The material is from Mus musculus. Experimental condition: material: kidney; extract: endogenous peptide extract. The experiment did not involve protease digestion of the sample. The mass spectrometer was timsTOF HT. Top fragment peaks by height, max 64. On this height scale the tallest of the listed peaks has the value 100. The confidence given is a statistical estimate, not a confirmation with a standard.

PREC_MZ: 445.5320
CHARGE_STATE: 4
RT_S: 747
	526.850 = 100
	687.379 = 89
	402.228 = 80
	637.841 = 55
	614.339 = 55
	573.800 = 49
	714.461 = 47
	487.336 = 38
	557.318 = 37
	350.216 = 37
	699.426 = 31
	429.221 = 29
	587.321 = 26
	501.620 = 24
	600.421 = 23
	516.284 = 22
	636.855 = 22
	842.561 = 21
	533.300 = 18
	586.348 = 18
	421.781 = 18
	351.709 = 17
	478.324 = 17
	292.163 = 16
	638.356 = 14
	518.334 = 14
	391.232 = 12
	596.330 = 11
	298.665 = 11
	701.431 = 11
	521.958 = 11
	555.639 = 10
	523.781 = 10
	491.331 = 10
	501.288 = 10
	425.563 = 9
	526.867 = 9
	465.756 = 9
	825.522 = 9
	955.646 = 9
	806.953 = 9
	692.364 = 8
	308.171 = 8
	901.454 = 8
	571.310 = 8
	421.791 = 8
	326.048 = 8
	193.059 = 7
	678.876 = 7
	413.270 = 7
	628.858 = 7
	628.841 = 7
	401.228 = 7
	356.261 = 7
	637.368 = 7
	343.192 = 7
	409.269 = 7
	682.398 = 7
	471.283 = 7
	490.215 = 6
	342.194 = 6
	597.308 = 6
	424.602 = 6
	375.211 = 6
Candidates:
* ARGGSKGIPLKNIKRLA: 0.99
PTMs: none; Formula: C78H143N27O20; Precursor mass error: -0.8 ppm; Backbone bonds with an ion: 10 of 16; Protein: N-acylneuraminate cytidylyltransferase (Cmas, Q99KK2); Location: 49-65; Residues the ladder does not order: A1-G4, K14-A17
Identified fragments:
ion	m/z
b7-H2O^2+	298.665
b4	342.194
a5	401.228
y7-NH3^2+	413.270
y7^2+	421.781
b5	429.221
y8^2+	478.324
y4	487.336
y9-NH3^2+	518.334
y9^2+	526.850
b6	557.318
a7	586.348
b7-H2O	596.330
b7-NH3	597.308
y5	600.421
b7	614.339
y6	714.461
y7-NH3	825.522
y7	842.561
y8	955.646